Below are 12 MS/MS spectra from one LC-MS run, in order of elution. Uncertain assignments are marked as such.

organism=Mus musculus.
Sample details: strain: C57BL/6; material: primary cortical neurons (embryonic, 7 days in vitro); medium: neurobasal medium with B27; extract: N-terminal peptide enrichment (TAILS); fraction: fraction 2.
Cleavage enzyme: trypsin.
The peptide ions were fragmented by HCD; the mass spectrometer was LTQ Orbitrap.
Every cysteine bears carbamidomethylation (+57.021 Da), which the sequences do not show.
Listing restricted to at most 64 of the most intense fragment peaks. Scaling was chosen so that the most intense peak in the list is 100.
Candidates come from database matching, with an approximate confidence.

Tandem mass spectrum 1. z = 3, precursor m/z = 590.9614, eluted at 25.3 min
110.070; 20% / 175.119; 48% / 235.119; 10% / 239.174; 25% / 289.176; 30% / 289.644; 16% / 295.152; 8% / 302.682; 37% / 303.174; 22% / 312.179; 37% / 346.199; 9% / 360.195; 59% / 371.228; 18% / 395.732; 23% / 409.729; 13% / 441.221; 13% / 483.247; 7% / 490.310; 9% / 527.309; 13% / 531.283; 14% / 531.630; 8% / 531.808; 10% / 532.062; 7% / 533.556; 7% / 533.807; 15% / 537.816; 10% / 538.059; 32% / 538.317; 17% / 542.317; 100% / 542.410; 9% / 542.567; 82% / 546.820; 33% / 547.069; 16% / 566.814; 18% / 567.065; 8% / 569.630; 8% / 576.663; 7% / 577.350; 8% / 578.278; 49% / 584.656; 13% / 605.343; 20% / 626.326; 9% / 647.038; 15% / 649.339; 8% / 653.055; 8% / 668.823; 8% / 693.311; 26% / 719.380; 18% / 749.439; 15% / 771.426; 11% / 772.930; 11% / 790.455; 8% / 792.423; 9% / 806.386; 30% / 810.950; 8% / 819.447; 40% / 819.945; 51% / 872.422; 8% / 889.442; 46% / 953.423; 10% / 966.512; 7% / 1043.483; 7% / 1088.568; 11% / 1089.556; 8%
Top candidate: DVK(me2)PHNVM(ox)IDHEHR (0.85)
Matched peaks: 110.070 (immonium H), 175.119 (y1+), 289.644 (y4++), 295.152 (y2-NH3+), 303.174 (b5++), 312.179 (y2+), 360.195 (b6++), 371.228 (b3+), 409.729 (b7++), 441.221 (y3+), 483.247 (b8++), 531.283 (b9-NH3++), 569.630 (precursor-CH4SO+++), 577.350 (a5+), 578.278 (y4+), 605.343 (b5+), 693.311 (y5+), 719.380 (b6+), 806.386 (y6+), 953.423 (y7+)

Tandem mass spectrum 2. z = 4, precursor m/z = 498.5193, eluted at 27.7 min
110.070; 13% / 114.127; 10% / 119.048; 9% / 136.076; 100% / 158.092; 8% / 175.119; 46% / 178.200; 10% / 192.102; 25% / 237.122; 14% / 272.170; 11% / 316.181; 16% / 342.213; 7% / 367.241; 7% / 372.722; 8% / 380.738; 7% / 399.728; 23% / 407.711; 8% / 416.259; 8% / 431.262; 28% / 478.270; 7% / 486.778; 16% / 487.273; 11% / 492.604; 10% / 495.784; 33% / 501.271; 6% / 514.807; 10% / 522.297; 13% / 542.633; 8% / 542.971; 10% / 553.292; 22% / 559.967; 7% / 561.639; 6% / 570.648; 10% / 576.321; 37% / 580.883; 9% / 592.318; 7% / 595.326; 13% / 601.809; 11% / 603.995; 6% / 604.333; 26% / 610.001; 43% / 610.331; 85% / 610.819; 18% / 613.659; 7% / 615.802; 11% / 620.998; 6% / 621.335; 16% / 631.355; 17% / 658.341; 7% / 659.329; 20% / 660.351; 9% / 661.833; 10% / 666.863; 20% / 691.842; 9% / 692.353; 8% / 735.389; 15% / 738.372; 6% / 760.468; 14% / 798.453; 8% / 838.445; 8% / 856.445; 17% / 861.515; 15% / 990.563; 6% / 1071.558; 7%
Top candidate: YTTK(me2)HLNDETTSK(me2)QIR (0.80)
Matched peaks: 110.070 (immonium H), 136.076 (immonium Y), 158.092 (y1-NH3+), 175.119 (y1+), 237.122 (a2+), 380.738 (y6++), 416.259 (y3+), 431.262 (y7++), 486.778 (y8-H2O++), 487.273 (y8-NH3++), 495.784 (y8++), 522.297 (b4+), 542.633 (y13+++), 542.971 (y13+++ 13C), 553.292 (y9++), 576.321 (y14+++), 601.809 (y10-NH3++), 610.001 (y15+++), 610.331 (y15+++ 13C), 658.341 (y11-NH3++), 666.863 (y11++), 735.389 (y12++), 760.468 (y6+), 861.515 (y7+), 990.563 (y8+)

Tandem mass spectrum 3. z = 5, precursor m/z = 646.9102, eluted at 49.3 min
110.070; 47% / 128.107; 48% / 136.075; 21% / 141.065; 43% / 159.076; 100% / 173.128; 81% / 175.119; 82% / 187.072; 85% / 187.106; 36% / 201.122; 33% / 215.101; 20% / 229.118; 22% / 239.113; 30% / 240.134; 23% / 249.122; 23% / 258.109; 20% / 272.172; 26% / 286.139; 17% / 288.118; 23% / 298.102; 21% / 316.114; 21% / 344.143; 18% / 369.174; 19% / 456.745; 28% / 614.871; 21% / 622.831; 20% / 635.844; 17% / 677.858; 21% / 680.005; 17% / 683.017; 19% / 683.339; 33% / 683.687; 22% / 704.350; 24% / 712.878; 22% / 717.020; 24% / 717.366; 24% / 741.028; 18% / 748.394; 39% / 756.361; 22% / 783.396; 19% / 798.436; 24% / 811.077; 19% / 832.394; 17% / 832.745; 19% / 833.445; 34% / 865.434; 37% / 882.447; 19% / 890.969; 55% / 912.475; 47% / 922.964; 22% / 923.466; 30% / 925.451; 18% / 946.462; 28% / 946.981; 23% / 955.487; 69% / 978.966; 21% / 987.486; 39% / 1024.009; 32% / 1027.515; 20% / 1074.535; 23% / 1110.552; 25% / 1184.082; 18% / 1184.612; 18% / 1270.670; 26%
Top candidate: VTGEADVEFATHEDAVAAM(ox)SK(me2)DK(me2)ANMQHR (0.40)
Matched peaks: 110.070 (immonium H), 173.128 (a2+), 175.119 (y1+), 201.122 (b2+), 240.134 (b3-H2O+), 258.109 (GEA internal), 286.139 (y4++), 288.118 (TGE internal), 298.102 (EAD-H2O internal), 316.114 (EAD internal), 344.143 (DVE internal), 369.174 (b4-H2O+), 456.745 (y7++), 635.844 (y10++), 704.350 (y18+++), 756.361 (y6+), 833.445 (y15-CH4SO++), 865.434 (y15++), 912.475 (y7+), 922.964 (y16++), 923.466 (y16++ 13C), 955.487 (y17-CH4SO++), 978.966 (y17-NH3++), 987.486 (y17++), 1027.515 (y8+), 1270.670 (y10+)

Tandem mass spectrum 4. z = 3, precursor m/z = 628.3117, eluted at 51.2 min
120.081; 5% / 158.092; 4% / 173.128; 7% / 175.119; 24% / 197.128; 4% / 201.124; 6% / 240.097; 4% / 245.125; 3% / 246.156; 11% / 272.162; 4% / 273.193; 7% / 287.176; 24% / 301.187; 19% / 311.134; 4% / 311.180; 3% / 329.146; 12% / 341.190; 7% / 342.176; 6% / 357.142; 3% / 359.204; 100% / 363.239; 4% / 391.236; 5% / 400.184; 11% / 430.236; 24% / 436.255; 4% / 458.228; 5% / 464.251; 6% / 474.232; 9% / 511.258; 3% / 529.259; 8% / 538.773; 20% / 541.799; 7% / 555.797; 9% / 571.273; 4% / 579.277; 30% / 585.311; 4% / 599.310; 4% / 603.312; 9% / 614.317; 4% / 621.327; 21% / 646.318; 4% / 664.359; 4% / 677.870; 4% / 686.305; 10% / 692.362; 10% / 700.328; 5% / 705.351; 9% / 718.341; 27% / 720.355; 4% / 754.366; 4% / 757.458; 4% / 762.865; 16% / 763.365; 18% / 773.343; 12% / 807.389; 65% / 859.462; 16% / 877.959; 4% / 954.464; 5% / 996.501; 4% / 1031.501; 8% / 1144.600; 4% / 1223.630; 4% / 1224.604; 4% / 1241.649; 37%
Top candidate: SGK(me2)YDLDFK(me2)SPDDPSR (0.85)
Matched peaks: 120.081 (immonium F), 158.092 (y1-NH3+), 175.119 (y1+), 245.125 (y2-NH3+), 273.193 (a3+), 301.187 (b3+), 341.190 (y3-H2O+), 342.176 (y3-NH3+), 359.204 (y3+), 391.236 (FK(me2)S internal), 436.255 (a4+), 464.251 (b4+), 474.232 (y4+), 538.773 (y9++), 555.797 (b9++), 579.277 (b5+), 599.310 (b10++), 686.305 (y6+), 692.362 (b6+), 705.351 (b12++), 762.865 (b13++), 763.365 (b13++ 13C), 773.343 (y7+), 807.389 (b7+), 954.464 (b8+)

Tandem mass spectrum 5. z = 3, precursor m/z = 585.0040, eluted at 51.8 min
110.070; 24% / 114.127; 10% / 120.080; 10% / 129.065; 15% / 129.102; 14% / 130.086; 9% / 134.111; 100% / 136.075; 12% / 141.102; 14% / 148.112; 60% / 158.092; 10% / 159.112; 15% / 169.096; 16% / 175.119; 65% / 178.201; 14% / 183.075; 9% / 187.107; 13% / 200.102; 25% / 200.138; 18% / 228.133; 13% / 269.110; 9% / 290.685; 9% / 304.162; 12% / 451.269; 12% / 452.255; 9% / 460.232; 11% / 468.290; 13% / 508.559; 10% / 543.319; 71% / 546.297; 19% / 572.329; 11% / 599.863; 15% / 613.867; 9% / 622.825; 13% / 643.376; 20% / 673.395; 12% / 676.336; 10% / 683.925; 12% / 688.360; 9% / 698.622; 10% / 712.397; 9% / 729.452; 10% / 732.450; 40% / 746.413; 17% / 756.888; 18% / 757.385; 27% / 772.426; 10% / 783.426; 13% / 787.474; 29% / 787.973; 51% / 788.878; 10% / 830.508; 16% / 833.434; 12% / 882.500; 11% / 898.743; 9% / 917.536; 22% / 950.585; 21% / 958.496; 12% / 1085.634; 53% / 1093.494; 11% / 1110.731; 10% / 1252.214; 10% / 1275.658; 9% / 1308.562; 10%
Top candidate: GAAQNIIPASTGAAK(me2)AVGK (0.35)
Matched peaks: 129.065 (b2+), 129.102 (y1-H2O+), 130.086 (y1-NH3+), 187.107 (y2-NH3+), 200.102 (b3+), 228.133 (AVG internal), 543.319 (y12++), 599.863 (y13++), 729.452 (y8+), 830.508 (y9+), 917.536 (y10+), 1085.634 (y12+)

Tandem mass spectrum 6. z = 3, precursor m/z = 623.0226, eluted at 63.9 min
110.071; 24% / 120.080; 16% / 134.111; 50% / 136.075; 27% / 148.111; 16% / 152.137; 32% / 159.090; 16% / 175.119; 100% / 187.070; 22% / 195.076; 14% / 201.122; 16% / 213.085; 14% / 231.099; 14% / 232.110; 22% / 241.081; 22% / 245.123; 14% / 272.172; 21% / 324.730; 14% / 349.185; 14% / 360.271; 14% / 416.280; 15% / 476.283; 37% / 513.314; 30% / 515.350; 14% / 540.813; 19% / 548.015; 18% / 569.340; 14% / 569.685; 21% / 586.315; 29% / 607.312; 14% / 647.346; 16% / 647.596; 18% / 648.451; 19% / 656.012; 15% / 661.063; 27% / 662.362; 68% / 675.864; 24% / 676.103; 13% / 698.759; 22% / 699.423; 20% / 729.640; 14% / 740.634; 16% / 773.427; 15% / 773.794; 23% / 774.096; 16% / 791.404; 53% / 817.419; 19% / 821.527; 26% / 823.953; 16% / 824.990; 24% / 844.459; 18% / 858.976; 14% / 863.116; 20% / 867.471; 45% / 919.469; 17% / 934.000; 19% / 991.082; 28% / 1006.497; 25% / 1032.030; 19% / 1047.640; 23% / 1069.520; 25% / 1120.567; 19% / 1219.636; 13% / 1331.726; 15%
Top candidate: (me2+4)-TSPK(me2+4)AVVNSQEWTLSR (0.90)
Matched peaks: 134.111 (b1+), 159.090 (immonium W), 175.119 (y1+), 245.123 (y2-NH3+), 324.730 (b6++), 416.280 (SPK(me2+4)A internal), 476.283 (y4+), 648.451 (b6+), 662.362 (y5+), 791.404 (y6+), 867.471 (y15++), 919.469 (y7+), 1006.497 (y8+)

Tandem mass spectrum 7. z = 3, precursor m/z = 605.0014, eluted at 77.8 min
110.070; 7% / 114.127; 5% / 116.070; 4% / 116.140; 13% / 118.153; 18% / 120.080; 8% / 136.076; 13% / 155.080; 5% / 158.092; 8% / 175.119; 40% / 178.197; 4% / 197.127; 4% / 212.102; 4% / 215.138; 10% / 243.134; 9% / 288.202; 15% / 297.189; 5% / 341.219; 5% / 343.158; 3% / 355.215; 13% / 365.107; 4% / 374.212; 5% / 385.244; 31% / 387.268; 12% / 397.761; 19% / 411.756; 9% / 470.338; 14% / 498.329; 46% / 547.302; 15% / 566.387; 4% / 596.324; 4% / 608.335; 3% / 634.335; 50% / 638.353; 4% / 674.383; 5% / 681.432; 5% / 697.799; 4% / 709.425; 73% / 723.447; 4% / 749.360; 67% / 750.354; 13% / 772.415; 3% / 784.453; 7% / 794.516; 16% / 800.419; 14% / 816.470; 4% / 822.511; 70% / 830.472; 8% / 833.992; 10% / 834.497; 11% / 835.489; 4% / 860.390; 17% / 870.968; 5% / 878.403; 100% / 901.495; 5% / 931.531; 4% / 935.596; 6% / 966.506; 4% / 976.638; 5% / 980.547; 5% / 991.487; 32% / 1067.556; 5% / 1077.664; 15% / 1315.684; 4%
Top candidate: VE(me)K(me)IPGGIIEDSCVLR (0.90)
Matched peaks: 155.080 (PG internal), 158.092 (y1-NH3+), 175.119 (y1+), 212.102 (PGG internal), 215.138 (a2+), 243.134 (b2+), 288.202 (y2+), 341.219 (GGII internal), 355.215 (b7++), 385.244 (b3+), 387.268 (y3+), 411.756 (b8++), 498.329 (b4+), 547.302 (y4+), 634.335 (y5+), 681.432 (a7+), 709.425 (b7+), 749.360 (y6+), 794.516 (a8+), 822.511 (b8+), 860.390 (y7-H2O+), 878.403 (y7+), 935.596 (b9+), 991.487 (y8+), 1315.684 (y12+)

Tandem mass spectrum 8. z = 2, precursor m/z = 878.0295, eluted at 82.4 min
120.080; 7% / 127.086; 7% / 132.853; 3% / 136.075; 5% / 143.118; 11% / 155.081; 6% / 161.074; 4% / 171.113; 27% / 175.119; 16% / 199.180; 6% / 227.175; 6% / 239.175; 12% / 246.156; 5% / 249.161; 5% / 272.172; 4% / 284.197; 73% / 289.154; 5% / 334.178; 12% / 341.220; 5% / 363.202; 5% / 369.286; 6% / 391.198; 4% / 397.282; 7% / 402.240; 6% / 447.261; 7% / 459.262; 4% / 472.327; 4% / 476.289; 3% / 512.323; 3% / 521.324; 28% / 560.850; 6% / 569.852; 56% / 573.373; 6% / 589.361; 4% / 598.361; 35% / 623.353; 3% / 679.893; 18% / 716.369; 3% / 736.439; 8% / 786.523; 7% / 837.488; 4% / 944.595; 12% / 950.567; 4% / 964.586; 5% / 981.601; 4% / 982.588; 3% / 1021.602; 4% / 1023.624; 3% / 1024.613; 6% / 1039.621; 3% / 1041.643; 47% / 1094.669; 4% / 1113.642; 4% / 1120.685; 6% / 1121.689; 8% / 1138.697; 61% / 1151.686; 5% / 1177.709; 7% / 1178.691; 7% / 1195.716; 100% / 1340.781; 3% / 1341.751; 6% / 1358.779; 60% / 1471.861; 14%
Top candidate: GILLYGPPGTGK(me2)TLIAR (0.85)
Matched peaks: 127.086 (GP-CO internal), 136.075 (immonium Y), 143.118 (a2+), 155.081 (GP internal), 171.113 (b2+), 175.119 (y1+), 199.180 (IL-CO internal), 227.175 (IL internal), 246.156 (y2+), 284.197 (b3+), 334.178 (LYG internal), 369.286 (a4+), 397.282 (b4+), 447.261 (LLYG internal), 472.327 (y4+), 512.323 (y10-H2O++), 521.324 (y10++), 560.850 (y11-H2O++), 569.852 (y11++), 573.373 (y5+), 589.361 (y12-H2O++), 598.361 (y12++), 679.893 (y13++), 736.439 (y14++), 786.523 (y7+), 944.595 (y9+), 1023.624 (y10-H2O+), 1024.613 (y10-NH3+), 1041.643 (y10+), 1120.685 (y11-H2O+), 1121.689 (y11-H2O+ 13C), 1138.697 (y11+), 1177.709 (y12-H2O+), 1178.691 (y12-NH3+), 1195.716 (y12+), 1340.781 (y13-H2O+), 1341.751 (y13-NH3+), 1358.779 (y13+), 1471.861 (y14+)

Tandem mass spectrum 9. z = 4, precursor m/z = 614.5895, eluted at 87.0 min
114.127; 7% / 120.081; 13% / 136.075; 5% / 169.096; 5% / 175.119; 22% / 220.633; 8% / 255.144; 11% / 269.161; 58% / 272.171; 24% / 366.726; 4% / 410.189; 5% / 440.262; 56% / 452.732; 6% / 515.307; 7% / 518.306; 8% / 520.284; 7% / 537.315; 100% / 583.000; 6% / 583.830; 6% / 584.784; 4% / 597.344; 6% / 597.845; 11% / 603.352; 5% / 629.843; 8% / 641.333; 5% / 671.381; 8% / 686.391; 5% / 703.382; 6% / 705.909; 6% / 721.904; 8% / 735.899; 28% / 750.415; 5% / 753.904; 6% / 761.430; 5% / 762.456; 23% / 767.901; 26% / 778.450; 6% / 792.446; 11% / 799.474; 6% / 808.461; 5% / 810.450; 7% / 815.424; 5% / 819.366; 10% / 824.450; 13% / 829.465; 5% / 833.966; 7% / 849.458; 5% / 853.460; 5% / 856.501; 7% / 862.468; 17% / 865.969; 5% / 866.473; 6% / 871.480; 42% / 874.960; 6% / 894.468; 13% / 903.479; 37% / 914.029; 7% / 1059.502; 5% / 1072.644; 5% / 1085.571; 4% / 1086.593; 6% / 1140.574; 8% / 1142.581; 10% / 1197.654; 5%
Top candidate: AM(ox)TK(me2)DNNLLGK(me2)FELTGIPPAPR (0.80)
Matched peaks: 120.081 (immonium F), 169.096 (PA internal), 175.119 (y1+), 220.633 (y4++), 255.144 (y2-NH3+), 269.161 (y5++), 272.171 (y2+), 410.189 (b7++), 440.262 (y4+), 520.284 (y5-NH3+), 537.315 (y5+), 629.843 (b11++), 703.382 (b12++), 705.909 (y13++), 762.456 (y14++), 767.901 (b13++), 808.461 (y8+), 815.424 (b14-H2O++), 819.366 (b7+), 824.450 (b14++), 865.969 (b15-H2O++), 866.473 (b15-H2O++ 13C), 874.960 (b15++), 894.468 (b16-H2O++), 903.479 (b16++), 1197.654 (y11+)

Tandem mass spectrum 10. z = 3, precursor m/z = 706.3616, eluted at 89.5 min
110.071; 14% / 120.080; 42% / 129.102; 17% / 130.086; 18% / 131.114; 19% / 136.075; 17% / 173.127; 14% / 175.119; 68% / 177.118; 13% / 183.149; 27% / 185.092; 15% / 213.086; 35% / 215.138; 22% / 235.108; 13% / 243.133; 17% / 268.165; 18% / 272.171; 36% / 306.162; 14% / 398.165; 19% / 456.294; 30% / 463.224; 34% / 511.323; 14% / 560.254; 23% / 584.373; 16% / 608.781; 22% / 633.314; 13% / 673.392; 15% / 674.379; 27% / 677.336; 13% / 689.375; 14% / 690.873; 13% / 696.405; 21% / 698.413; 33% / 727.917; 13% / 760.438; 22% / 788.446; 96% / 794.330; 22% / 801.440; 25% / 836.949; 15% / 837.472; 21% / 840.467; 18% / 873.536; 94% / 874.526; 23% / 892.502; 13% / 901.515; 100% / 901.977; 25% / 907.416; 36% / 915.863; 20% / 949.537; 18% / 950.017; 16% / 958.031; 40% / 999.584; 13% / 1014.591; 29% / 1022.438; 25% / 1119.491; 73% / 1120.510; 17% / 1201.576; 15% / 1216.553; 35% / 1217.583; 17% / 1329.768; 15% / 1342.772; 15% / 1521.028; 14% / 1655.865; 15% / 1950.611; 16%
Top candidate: SR(me)LFVGNLPPDITEEEMR (0.35)
Matched peaks: 120.080 (immonium F), 175.119 (y1+), 177.118 (b3-H2O++), 306.162 (y2+), 560.254 (y9++), 608.781 (y10++), 788.446 (b7+), 794.330 (y6+), 873.536 (a8+), 901.515 (b8+), 907.416 (y7+), 1022.438 (y8+), 1119.491 (y9+), 1216.553 (y10+)

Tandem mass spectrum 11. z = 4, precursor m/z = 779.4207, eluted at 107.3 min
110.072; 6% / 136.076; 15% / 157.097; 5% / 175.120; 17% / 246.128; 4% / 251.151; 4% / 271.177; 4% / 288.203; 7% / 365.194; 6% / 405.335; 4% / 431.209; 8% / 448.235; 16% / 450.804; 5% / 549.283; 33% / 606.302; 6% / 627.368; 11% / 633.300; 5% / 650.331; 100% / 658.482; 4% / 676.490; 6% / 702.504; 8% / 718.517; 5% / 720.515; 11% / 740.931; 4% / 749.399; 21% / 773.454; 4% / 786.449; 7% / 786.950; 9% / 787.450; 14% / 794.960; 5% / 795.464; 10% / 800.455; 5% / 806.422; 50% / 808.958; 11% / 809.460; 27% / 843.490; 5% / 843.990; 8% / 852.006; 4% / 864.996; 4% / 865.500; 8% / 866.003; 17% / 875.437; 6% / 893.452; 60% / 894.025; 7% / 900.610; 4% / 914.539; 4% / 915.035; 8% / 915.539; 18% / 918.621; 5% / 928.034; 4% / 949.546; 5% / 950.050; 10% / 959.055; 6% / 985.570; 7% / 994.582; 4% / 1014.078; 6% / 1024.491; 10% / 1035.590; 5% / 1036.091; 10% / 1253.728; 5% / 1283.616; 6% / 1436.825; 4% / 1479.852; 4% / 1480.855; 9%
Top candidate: (me2+4)-TLK(me2+4)LTTPTYGDLNHLVSATMSGVTTCLR (0.40)
Matched peaks: 110.072 (immonium H), 136.076 (immonium Y), 157.097 (GV internal), 175.120 (y1+), 251.151 (HL internal), 271.177 (y2-NH3+), 288.203 (y2+), 365.194 (LNH internal), 431.209 (y3-NH3+), 448.235 (y3+), 549.283 (y4+), 633.300 (y5-NH3+), 650.331 (y5+), 749.399 (y6+), 806.422 (y7+), 875.437 (y8-H2O+), 893.452 (y8+), 1024.491 (y9+), 1283.616 (y12+)

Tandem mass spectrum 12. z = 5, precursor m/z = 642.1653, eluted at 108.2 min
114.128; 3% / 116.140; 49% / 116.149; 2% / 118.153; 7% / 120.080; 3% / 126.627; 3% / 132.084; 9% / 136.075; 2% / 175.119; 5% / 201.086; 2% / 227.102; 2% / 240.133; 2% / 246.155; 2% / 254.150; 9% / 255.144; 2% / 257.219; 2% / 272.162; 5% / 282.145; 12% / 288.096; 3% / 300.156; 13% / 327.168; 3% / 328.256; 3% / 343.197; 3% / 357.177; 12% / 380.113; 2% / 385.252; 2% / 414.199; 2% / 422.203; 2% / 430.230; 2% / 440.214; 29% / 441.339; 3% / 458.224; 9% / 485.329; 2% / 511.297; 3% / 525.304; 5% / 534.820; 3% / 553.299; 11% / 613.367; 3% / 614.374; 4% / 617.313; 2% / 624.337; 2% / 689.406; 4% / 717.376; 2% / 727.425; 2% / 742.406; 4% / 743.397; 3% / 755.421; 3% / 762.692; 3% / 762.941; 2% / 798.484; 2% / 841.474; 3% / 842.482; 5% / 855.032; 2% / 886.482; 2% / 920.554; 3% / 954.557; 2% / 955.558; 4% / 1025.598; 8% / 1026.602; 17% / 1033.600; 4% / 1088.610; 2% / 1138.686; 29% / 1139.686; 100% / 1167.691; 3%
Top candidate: (me2)-MQLK(me2)PMEINPEMLNK(me2)VLAK(me2)LGVAGQWR (0.40)
Matched peaks: 132.084 (a1+), 175.119 (y1+), 617.313 (y5+), 689.406 (y18+++), 727.425 (y19+++), 798.484 (y14++), 855.032 (y15++), 886.482 (y8+), 920.554 (y16++), 1025.598 (y9-NH3+), 1033.600 (y18++)